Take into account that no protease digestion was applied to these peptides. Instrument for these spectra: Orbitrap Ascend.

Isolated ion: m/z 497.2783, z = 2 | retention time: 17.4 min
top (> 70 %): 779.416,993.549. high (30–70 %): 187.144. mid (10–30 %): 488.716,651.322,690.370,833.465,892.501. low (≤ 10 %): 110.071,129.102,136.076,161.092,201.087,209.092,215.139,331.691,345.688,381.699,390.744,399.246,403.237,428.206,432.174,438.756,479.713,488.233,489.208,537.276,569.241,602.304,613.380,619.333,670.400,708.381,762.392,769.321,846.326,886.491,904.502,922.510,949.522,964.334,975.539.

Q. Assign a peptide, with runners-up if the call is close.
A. TLKNRGYAA
Probability correct: 0.99
Other possibilities: none close

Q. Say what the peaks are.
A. 136.076 -> Imm-Y, 161.092 -> y(2)+, 187.144 -> a(2)+, 215.139 -> b(2)+, 381.699 -> y(7)-NH3++, 399.246 -> internal-KNR, 537.276 -> y(5)+, 613.380 -> b(5)+, 651.322 -> y(6)+, 670.400 -> b(6)+, 762.392 -> y(7)-NH3+, 779.416 -> y(7)+, 833.465 -> b(7)+, 886.491 -> b(8)-H2O+, 892.501 -> y(8)+, 904.502 -> b(8)+, 993.549 -> precursor+

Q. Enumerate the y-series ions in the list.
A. y2, y5, y6, y7 and y8.

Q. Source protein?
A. Transcription factor MafF (MAFF, Q9ULX9), residues 58 to 66 (shared; other genes: 2).

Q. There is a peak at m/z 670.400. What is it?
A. m/z 670.400 is labelled b(6)+, which refers to the first 6 residues (TLKNRG), charge 1+.